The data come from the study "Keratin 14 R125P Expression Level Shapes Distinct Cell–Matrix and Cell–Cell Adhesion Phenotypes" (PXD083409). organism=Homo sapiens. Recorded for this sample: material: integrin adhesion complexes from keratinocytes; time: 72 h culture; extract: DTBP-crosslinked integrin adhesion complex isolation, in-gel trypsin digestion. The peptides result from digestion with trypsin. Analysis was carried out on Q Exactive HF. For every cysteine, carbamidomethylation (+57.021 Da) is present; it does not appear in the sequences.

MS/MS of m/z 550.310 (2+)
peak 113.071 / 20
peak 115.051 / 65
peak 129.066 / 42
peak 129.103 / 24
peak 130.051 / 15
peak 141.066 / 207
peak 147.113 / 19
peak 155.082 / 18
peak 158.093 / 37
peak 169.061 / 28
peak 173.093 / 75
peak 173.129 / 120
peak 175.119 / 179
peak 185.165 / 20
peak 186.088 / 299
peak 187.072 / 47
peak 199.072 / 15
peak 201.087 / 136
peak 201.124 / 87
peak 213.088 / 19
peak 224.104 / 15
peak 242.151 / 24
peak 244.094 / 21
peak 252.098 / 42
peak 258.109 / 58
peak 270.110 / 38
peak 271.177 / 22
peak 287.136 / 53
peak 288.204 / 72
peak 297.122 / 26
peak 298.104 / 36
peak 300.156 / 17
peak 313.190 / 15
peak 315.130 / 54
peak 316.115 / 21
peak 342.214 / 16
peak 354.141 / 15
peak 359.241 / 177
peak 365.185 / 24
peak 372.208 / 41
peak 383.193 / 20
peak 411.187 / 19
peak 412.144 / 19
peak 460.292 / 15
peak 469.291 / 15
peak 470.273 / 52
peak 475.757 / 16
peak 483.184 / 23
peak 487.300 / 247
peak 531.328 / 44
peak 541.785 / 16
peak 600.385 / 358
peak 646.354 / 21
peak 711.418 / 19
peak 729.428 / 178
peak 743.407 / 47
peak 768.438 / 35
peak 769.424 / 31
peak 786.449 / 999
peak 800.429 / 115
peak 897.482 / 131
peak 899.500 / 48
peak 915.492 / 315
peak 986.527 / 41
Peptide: SLVGPDAATIR (95%)
Mods: none
Molecular formula: C47H82N14O16
Monoisotopic mass: 1098.6033 Da
Explained intensity: 17%
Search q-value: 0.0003
Protein: Envoplakin (EVPL, Q92817)
Protein positions: 198-208
Organism: Homo sapiens
Measured neutral mass: 1098.605 Da
Residues whose order the peaks leave open: S1-L2, A8-T9
Ions assigned: 158.09 (y1-NH3) | 173.13 (a2) | 175.12 (y1) | 201.12 (b2) | 271.18 (y2-NH3) | 288.20 (y2) | 372.21 (y7^2) | 460.29 (y4) | 531.33 (y5) | 646.35 (y6) | 743.41 (y7) | 800.43 (y8) | 899.50 (y9)